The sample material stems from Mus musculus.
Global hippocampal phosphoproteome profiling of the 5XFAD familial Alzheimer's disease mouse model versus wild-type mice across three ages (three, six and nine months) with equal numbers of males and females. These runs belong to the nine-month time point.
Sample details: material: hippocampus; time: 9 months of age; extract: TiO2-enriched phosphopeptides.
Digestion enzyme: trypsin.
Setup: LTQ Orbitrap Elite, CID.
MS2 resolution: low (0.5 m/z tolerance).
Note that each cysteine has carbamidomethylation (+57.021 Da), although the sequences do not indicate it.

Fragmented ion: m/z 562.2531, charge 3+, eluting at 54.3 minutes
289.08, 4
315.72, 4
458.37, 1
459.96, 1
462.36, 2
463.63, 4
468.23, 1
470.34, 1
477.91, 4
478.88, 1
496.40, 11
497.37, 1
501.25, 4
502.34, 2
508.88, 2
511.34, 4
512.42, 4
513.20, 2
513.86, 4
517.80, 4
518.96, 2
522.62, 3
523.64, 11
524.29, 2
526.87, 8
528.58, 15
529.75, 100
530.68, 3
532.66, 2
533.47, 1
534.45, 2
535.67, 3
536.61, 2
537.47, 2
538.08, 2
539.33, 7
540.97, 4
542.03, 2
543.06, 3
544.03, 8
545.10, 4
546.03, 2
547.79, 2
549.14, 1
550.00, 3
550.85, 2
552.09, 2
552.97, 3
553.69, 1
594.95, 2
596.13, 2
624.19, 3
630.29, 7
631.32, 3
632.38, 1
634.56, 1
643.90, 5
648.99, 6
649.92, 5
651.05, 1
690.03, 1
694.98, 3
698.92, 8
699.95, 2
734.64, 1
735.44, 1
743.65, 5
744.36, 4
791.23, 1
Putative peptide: MQKLEET(ph)LT(ph)LYR
Chance of being right: 65%
Lower-ranked matches: MQKLEET(ph)LTLY(ph)R (confidence 15%)
Too few site-determining ions to place the modification firmly.
Peak assignments (first sequence): b4 (501.25) | b4 iso1 (502.34) | y7++ (528.58) | prec-H3PO4+++ (529.75) | y4-H3PO4 (534.45) | y8-H3PO4++ (544.03) | b5 (630.29) | b5 iso1 (631.32)